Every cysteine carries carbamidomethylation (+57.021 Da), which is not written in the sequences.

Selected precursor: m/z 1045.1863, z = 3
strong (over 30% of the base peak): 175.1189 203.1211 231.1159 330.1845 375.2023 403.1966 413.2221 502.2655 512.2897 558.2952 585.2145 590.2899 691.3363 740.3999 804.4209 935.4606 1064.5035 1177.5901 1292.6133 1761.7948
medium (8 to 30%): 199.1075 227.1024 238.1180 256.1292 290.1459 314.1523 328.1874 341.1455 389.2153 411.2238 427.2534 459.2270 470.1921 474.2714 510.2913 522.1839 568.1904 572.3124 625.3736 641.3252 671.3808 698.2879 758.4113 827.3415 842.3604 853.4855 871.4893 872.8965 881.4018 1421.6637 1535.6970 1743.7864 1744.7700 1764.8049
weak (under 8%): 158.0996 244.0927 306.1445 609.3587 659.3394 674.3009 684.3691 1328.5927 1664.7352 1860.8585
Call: MVVLDISLPTGFVPENEDLEMLTNSVDR
Reliability: 99%
Calculated mass: 3132.5359 Da; Bond coverage: 21 of 27; Source protein: Venom factor isoform X1 (LOC106592053, A0ABM3DZ83); Neutral mass: 3132.537 Da; Order taken from the database: M1-V2, L4-D5, P9-F12, N24-S25
Matched peaks:
175.1189  y1+
199.1075  internal-PT
203.1211  a2+
227.1024  internal-PE
231.1159  b2+
238.1180  internal-PTG-H2O
244.0927  internal-EN
256.1292  internal-PTG
290.1459  y2+
306.1445  internal-TGF
328.1874  internal-VLD
330.1845  b3+
341.1455  internal-PEN
389.2153  y3+
403.1966  internal-PTGF
427.2534  internal-VVLD
502.2655  internal-PTGFV
558.2952  b5+
585.2145  internal-PENED
590.2899  y5+
671.3808  b6+
691.3363  y6+
740.3999  b7-H2O+
758.4113  b7+
804.4209  y7+
853.4855  b8-H2O+
871.4893  b8+
881.4018  y15++
935.4606  y8+
1064.5035  y9+
1177.5901  y10+
1292.6133  y11+
1421.6637  y12+
1535.6970  y13+
1664.7352  y14+
1743.7864  y15-H2O+
1744.7700  y15-NH3+
1761.7948  y15+
1860.8585  y16+

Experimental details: The biological source of the sample is Salmo salar. Conditions of this sample: material: blood plasma. Proteins were digested with trypsin. MS/MS acquired on Q Exactive.